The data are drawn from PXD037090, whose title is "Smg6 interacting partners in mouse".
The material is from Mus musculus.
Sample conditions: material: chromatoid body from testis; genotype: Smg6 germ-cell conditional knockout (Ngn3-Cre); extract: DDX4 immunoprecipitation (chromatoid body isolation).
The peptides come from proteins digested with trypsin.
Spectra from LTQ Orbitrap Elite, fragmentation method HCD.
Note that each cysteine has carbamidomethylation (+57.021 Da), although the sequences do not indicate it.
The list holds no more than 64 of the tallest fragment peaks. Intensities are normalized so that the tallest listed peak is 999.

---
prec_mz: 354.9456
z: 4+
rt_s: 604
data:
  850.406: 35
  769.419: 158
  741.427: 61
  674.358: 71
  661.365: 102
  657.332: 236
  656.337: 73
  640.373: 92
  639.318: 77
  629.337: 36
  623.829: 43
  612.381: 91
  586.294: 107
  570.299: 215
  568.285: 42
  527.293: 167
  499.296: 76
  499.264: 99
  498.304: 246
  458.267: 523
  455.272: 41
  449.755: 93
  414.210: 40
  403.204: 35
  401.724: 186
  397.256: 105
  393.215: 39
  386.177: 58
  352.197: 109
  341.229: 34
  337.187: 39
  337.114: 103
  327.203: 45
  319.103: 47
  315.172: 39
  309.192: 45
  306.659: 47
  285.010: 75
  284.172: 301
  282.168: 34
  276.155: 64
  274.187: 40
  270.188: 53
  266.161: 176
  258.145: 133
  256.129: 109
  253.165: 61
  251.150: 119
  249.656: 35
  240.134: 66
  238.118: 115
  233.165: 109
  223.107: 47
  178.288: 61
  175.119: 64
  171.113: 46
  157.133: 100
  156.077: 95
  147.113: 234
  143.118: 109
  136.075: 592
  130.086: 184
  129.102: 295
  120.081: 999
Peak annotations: 147.113 (y1+ +K) | 284.172 (y2+ +H) | 397.256 (y3+ +L) | 498.304 (y4+ +T) | 249.656 (y4++) | 661.365 (y5+ +Y) | 623.829 (y10++) | 171.113 (b2+ +VA) | 129.102 (y1-H2O+) | 130.086 (y1-NH3+) | 266.161 (y2-H2O+) | 143.118 (a2+) | 341.229 (int(ALR)) | 352.197 (int(TLH)) | 386.177 (int(RND)) | 455.272 (int(ALRN)) | 499.264 (int(LRND)) | 136.075 (imm(Y))
Best candidate: VALRNDSYTLHK
Reliability: confident, 99%
Lower-ranked matches: none
Modified residues: none
Elemental formula: C62H101N19O19
Theoretical neutral mass: 1415.7521 Da
Intensity explained: 35%
Bonds covered: 6 of 11
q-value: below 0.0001